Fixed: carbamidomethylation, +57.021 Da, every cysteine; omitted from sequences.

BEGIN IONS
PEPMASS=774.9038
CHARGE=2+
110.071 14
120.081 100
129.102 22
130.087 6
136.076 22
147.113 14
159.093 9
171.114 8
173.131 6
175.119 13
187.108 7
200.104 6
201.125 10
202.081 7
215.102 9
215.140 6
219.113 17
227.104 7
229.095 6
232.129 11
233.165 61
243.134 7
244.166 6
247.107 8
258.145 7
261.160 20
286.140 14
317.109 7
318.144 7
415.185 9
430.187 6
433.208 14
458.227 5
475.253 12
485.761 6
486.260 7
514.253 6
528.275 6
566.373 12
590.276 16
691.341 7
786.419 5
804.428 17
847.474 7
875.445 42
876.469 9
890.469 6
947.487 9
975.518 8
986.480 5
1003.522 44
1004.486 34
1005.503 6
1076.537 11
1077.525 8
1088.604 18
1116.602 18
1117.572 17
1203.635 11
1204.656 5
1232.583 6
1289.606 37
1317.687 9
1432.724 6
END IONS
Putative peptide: ELREYLAQLSNNV
Confidence: confident
Mass error: -0.9 ppm
Intensity explained: 24%
Taxon: Homo sapiens
Observed mass: 1547.793 Da
Residues whose order the peaks leave open: E1-L2, R3-E4, A7-Q8, N12-V13
Assigned peaks: 232.13: y2 +NV | 433.21: y4 +SN | 243.13: b2 +EL | 528.28: b4 +RE | 691.34: b5 +Y | 804.43: b6 +L | 1003.52: b8 +AQ | 1116.60: b9 +L | 1203.64: b10 +S | 1317.69: b11 +N | 215.10: y2-NH3 | 786.42: b6-H2O | 986.48: b8-NH3 | 215.14: a2 | 1088.60: a9 | 136.08: imm Y

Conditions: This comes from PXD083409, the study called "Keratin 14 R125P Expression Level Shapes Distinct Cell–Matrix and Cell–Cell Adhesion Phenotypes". Origin (species): Homo sapiens. Digestion was done with trypsin. Analysis was carried out on Q Exactive HF.